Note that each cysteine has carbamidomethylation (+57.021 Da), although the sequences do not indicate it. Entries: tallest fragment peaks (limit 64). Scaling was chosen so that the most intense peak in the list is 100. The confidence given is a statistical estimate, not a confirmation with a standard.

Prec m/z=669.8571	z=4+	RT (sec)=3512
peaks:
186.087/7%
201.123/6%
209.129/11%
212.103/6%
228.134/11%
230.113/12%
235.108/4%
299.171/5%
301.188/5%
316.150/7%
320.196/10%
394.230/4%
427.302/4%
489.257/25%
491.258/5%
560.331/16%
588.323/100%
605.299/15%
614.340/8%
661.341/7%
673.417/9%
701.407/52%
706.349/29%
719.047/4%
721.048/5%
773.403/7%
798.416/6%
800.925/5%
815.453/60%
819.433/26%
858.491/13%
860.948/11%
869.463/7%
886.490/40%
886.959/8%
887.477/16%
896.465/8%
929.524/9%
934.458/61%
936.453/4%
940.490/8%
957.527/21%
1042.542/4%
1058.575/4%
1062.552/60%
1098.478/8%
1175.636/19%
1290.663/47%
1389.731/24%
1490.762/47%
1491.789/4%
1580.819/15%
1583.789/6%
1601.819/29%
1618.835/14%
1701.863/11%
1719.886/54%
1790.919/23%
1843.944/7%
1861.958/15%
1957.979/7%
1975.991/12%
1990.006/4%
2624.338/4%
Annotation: y4 491.258 | y5 605.299 | y6 706.349 | y7 819.433 | y8 934.458 | y9 1062.552 | y10 1175.636 | y11 1290.663 | y12 1389.731 | y13 1490.762 | y14 1618.835 | y15 1719.886 | y16 1790.919 | y17 1861.958 | y18 1975.991 | b4 489.257 | b5 588.323 | b6 701.407 | b7 815.453 | b8 886.490 | b9 957.527 | b10 1058.575 | y14-NH3 1601.819 | y14-H2O^2+ 800.925 | y15-H2O 1701.863 | y16-H2O^2+ 886.959 | y17-H2O 1843.944 | y18-H2O 1957.979 | b7-NH3 798.416 | b8-NH3 869.463 | b9-NH3 940.490 | a5 560.331 | a6 673.417 | a8 858.491 | a9 929.524 | int(NA) 186.087 | int(TV) 201.123 | int(TQ-H2O) 212.103 | int(LN) 228.134 | int(TQ) 230.113 | int(LNA) 299.171 | int(TVD) 316.150
What it could be:
- NRFAVLNAATQTVDIKDLTNNTTR, 0.99
Chemical formula: C113H190N36O39 | Monoisotopic mass: 2675.3991 Da | Matched intensity: 86% | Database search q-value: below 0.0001 | Protein's organism: Sordaria macrospora | Order taken from the database: N1-A4, N21-R24

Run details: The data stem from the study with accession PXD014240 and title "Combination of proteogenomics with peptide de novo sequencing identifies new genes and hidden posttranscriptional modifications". Species of origin: Sordaria macrospora. The sample: strain: R19027 (wild type); genotype: wild type; genome: PRJNA391581; material: mycelium; time: 7 days; medium: BMM liquid medium; method: trypsin digestion, pH 8. The enzyme used for digestion was trypsin.